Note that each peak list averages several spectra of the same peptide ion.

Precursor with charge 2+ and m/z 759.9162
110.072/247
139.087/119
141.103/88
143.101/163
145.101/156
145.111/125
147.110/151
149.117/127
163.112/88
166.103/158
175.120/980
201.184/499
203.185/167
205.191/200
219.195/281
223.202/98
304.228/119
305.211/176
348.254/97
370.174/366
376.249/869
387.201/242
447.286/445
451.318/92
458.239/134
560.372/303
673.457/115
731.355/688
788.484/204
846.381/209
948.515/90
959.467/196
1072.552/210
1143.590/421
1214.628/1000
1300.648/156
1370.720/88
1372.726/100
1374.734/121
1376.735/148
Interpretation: (itraq8)-AALIDC(cam)LAPDR, almost certain, 99%
Modifications: an iTRAQ 8-plex tag on the N-terminus and carbamidomethylation on C6
Formula: C58[13C]7H111N18[15N]O20S
Calculated mass: 1517.8179 Da
Bond coverage: 9 of 10
Protein match: Outer membrane protein A (ompA, P0A910)
Peak labels:
- y1, 175.120
- y3, 387.201
- y4, 458.239
- y6, 731.355
- y7, 846.381
- y8, 959.467
- y9, 1072.552
- y10, 1143.590
- b1, 376.249
- b2, 447.286
- b3, 560.372
- b4, 673.457
- b5, 788.484
- b6, 948.515
- y3-NH3, 370.174
- a1, 348.254
- tag ion, 305.211

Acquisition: Source organism: Escherichia coli. The technique used to fragment the peptides was HCD.